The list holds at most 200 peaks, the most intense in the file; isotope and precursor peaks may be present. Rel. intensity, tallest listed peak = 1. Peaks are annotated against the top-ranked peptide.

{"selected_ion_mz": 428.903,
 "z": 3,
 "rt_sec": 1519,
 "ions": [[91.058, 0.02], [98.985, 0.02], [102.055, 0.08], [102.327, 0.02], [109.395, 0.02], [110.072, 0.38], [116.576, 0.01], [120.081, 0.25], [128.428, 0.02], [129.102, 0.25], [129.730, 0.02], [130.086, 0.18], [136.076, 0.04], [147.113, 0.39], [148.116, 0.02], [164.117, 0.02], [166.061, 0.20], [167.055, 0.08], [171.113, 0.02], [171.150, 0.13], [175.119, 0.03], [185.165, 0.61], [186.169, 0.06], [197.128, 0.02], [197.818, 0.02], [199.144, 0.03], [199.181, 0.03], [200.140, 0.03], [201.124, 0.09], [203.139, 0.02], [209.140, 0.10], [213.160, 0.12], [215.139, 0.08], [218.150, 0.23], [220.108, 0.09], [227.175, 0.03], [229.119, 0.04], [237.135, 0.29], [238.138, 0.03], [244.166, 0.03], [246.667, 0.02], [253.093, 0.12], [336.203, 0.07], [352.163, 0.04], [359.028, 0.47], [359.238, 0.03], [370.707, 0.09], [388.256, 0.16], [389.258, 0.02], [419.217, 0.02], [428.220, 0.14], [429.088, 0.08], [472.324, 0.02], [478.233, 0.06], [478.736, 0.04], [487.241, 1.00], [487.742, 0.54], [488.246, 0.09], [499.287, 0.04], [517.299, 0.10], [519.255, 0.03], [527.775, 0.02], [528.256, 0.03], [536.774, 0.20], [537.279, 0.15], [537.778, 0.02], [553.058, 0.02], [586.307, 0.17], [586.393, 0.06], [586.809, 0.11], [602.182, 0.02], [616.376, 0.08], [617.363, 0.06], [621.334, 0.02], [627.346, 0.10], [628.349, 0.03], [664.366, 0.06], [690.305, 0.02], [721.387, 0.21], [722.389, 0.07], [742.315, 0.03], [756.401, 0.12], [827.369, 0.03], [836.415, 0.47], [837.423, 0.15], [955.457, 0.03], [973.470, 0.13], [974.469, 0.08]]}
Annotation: 102.055 is immonium E; 110.072 is immonium H; 120.081 is immonium F; 129.102 is y1-H2O; 130.086 is y1-NH3; 147.113 is y1; 148.116 is y1 isotope; 171.113 is int GL; 171.150 is int VV-CO; 185.165 is a2; 186.169 is a2 isotope; 199.144 is int VV; 200.140 is y2-H2O; 201.124 is y2-NH3; 209.140 is int VH-CO; 213.160 is b2; 218.150 is y2; 237.135 is int VH; 238.138 is int VH isotope; 253.093 is int HD; 336.203 is int VVH; 352.163 is int VHD; 388.256 is y4; 389.258 is y4 isotope; 478.233 is y9-H2O++; 478.736 is y9-H2O++ isotope; 487.241 is y9++; 487.742 is y9++ isotope; 488.246 is y9++ 2nd isotope; 499.287 is y5-H2O; 517.299 is y5; 528.256 is y10-NH3++; 536.774 is y10++; 537.279 is y10++ isotope; 537.778 is y10++ 2nd isotope; 586.307 is y11++; 586.809 is y11++ isotope; 621.334 is b6; 664.366 is y6; 721.387 is y7; 722.389 is y7 isotope; 836.415 is y8; 837.423 is y8 isotope; 955.457 is y9-H2O; 973.470 is y9; 974.469 is y9 isotope
Candidates, best first: {"LVVHDGFEGLAK": 0.99}
Modified residues: none; Intensity explained: 76%; Bond coverage: 10 of 11; Species: Homo sapiens; Precursor neutral mass: 1283.687 Da; Stretches of unproven order: G9-L10

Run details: The sample originates from Homo sapiens. Sample details: run type: fraction series; strain: MHCC97H; material: cells; health: hepatocellular carcinoma; method: Q Exactive, data-dependent LC-MS/MS; fraction: fraction 6. The technique used to fragment the peptides was HCD.